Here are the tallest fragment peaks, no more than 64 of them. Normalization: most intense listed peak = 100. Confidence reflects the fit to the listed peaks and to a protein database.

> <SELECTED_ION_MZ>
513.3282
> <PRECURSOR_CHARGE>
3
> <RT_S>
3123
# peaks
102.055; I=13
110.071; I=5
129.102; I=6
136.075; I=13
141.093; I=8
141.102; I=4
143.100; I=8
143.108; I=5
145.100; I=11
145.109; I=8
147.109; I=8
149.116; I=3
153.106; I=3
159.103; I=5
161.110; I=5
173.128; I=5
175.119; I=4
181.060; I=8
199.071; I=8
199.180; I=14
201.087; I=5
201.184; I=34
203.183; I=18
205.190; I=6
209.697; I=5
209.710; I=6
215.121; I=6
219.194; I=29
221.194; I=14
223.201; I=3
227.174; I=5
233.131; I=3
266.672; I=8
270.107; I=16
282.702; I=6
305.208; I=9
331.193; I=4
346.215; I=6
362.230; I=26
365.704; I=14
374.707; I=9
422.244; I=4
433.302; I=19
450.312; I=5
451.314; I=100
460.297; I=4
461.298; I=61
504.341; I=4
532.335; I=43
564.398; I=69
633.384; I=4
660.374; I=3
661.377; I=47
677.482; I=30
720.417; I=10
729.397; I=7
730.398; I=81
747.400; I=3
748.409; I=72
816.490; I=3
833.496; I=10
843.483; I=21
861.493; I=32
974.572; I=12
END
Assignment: [iTRAQ8plex]-GVAESILLK[iTRAQ8plex]
Match confidence: 99%
Mods: an iTRAQ 8-plex tag on the N-terminus and an iTRAQ 8-plex tag on K9; Theoretical neutral mass: 1536.9701 Da; Explained intensity: 68%; Backbone bonds with an ion: 8 of 8; Stretches of unproven order: none
Matched peaks: 102.055 = imm. E; 199.180 = internal-IL-CO; 201.087 = internal-AE; 227.174 = internal-IL; 282.702 = y2²⁺; 305.208 = intact tag; 362.230 = b1; 433.302 = a2; 451.314 = y1; 461.298 = b2; 504.341 = a3; 532.335 = b3; 564.398 = y2; 633.384 = a4; 661.377 = b4; 677.482 = y3; 720.417 = a5; 730.398 = b5-H2O; 748.409 = b5; 833.496 = a6; 843.483 = b6-H2O; 861.493 = b6; 974.572 = b7

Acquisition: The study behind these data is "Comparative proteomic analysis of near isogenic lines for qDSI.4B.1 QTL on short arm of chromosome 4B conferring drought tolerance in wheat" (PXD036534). Taxonomy: Triticum aestivum. Experimental condition: strain: near-isogenic line pair qDSI.4B.1-8; material: flag leaf; time: 7 days after anthesis; fraction: 8. Enzymatic digestion was performed using trypsin. Data were collected on Q Exactive HF.